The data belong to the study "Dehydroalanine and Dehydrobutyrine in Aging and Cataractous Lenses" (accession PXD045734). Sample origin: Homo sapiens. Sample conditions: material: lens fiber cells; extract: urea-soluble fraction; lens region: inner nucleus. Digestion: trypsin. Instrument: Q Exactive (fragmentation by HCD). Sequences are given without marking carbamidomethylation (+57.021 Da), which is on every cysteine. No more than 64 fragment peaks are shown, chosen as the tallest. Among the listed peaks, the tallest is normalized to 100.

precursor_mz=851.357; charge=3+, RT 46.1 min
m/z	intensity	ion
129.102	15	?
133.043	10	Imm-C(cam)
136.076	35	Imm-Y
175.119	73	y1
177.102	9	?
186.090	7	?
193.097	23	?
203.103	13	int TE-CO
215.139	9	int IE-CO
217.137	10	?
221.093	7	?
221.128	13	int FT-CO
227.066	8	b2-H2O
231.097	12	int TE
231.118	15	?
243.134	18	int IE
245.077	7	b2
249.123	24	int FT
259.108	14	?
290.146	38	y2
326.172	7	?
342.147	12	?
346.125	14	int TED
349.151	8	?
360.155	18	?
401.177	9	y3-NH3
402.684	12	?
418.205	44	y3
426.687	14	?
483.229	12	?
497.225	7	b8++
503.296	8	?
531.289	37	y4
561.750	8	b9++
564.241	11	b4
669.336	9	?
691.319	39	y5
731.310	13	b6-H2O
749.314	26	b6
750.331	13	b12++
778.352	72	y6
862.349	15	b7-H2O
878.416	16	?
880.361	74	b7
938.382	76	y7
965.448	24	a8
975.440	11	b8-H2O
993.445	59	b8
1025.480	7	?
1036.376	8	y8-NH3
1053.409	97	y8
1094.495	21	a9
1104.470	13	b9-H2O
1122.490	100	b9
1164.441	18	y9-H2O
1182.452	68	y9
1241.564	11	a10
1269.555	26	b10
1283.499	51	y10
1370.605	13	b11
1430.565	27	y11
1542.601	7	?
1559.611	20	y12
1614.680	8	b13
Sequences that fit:
- EDYRGQMIEFTEDCSCLQDR | 99%
Modifications: only the fixed ones | Theoretical neutral mass: 2551.0414 Da | Cleavages seen: 16 of 19 | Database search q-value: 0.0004 | Organism: Homo sapiens | Neutral mass: 2551.049 Da | Order taken from the database: E1-D2, Y3-R4, G5-Q6